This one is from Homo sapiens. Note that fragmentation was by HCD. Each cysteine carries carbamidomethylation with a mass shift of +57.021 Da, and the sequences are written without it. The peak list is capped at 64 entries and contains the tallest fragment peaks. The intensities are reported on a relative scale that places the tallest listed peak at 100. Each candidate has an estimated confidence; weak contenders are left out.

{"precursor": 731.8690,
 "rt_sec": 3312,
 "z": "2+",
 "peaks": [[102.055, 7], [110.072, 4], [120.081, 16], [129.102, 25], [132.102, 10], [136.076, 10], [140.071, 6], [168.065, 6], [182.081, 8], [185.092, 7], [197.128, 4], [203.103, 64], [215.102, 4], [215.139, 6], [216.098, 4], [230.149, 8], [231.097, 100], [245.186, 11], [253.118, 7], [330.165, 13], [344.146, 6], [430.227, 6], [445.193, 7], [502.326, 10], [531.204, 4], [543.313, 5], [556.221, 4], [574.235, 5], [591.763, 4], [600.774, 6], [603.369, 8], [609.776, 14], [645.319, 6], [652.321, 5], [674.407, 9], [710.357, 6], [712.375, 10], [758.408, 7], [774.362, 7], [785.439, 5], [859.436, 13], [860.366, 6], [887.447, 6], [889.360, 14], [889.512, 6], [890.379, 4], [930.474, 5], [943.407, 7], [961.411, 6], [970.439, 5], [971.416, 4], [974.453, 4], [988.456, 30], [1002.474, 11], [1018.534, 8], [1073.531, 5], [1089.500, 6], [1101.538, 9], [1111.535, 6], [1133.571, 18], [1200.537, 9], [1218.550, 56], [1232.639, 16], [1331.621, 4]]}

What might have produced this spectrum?
TEVDESQATKEIL (99%)

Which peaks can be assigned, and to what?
{"b2": 231.097, "a2": 203.103, "b11": 1218.550, "y10": 1133.571, "y11": 1232.639, "b11^2": 609.776, "b3": 330.165, "y2": 245.186, "y4": 502.326, "y1": 132.102, "b11-18": 1200.537, "y6": 674.407, "y9": 1018.534, "y5": 603.369, "internal-TK": 230.149, "b4": 445.193, "immonium E": 102.055, "b9-18": 943.407, "b9": 961.411, "b10": 1089.500, "internal-ATKE": 430.227, "internal-EVD": 344.146, "b8": 860.366, "b11-18^2": 600.774, "b5": 574.235, "y7-17": 785.439, "b5-18": 556.221, "b12": 1331.621, "internal-VD": 215.102, "internal-SQ": 216.098}